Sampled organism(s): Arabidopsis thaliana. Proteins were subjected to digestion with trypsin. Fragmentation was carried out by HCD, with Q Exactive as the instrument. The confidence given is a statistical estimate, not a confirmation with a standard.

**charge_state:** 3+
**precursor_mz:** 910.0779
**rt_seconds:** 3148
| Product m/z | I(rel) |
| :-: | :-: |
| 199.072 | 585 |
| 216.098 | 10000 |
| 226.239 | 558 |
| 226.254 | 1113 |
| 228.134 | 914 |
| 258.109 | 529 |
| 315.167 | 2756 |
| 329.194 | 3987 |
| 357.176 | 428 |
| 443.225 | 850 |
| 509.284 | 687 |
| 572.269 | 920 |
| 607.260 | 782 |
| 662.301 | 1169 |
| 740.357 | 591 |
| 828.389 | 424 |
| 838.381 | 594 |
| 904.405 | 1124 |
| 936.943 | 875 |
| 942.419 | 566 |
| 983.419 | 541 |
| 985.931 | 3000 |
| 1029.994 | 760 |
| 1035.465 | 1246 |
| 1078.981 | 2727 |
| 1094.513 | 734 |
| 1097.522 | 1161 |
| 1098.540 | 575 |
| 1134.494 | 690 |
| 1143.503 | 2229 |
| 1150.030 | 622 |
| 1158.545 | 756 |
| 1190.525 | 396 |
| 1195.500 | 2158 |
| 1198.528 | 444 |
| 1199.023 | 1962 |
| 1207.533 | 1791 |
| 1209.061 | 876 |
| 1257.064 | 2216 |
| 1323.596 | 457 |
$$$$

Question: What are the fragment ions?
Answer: b2-NH3 199.072, b2 216.098, internal-QV 228.134, internal-QE 258.109, b3 315.167, y3 329.194, internal-VQE 357.176, b4 443.225, y5-H3PO4 509.284, b5 572.269, y5 607.260, y12²⁺ 662.301, b7-H2O 740.357, y23³⁺ 838.381, parent-NH3³⁺ 904.405, y18-H3PO4²⁺ 936.943, y17²⁺ 942.419, y9 983.419, y18²⁺ 985.931, y20-H3PO4²⁺ 1029.994, y19²⁺ 1035.465, y20²⁺ 1078.981, y21-H3PO4²⁺ 1094.513, y11-H3PO4 1097.522, y21-H2O²⁺ 1134.494, y21²⁺ 1143.503, y22-H3PO4²⁺ 1158.545, y11 1195.500, y22-H2O²⁺ 1198.528, y22-NH3²⁺ 1199.023, y22²⁺ 1207.533, y23²⁺ 1257.064, y12 1323.596

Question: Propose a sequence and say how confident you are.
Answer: {"SQVQESVSNDTMVKPDSSTTPT[+79.9663]PGR": "95%"}